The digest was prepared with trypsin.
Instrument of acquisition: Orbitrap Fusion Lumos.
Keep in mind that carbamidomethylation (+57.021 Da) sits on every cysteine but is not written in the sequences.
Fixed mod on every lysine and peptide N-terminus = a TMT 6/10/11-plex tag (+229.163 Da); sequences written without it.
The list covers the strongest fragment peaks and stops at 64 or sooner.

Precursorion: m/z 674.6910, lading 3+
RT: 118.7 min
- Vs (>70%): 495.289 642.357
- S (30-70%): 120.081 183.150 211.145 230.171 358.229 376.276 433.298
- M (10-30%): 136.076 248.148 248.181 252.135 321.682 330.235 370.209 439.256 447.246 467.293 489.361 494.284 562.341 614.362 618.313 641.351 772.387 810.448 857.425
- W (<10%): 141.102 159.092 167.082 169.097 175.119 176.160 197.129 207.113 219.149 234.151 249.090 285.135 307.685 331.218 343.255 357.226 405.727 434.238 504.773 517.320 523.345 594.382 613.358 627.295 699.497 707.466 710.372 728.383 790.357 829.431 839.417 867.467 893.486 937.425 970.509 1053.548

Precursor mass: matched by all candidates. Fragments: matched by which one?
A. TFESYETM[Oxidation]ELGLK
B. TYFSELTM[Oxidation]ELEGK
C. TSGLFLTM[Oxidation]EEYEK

B, TYFSELTM[Oxidation]ELEGK. b and y ions matched in the spectrum: 5 for A, 9 for B and 2 for C.

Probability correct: 0.99
Peaks accounted for: 120.081 immonium F; 136.076 immonium Y; 230.171 whole tag; 331.218 b1; 376.276 y1; 433.298 y2; 494.284 b2; 562.341 y3; 613.358 a3; 641.351 b3; 710.372 b4-H2O; 728.383 b4; 829.431 a5; 839.417 b5-H2O; 857.425 b5; 970.509 b6; 1053.548 b7-H2O